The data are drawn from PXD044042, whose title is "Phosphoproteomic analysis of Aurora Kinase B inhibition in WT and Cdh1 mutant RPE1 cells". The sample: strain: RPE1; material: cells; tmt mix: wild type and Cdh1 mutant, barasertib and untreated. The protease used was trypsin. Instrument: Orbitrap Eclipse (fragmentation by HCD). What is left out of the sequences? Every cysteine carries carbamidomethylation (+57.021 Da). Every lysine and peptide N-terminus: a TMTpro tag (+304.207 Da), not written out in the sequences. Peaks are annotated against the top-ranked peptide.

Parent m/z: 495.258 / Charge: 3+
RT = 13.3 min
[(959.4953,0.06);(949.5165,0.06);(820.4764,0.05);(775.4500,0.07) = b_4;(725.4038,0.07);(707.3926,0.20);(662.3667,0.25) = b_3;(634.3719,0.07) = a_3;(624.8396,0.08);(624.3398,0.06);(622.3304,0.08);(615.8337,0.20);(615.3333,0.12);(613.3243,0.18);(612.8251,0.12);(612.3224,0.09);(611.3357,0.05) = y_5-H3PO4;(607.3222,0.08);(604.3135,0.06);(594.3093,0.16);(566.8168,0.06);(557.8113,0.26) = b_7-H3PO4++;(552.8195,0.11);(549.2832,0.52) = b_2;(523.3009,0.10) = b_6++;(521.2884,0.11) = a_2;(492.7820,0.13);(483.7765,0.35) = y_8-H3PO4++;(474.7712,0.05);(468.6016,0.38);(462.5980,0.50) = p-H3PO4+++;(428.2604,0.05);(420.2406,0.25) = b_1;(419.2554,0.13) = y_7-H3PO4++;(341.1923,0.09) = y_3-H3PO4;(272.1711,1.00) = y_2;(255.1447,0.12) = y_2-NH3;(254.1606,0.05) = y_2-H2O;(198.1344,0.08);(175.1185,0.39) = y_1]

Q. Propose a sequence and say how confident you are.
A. DEILNRS(ph)PR [very strong]

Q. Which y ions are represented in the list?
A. y1 and y2.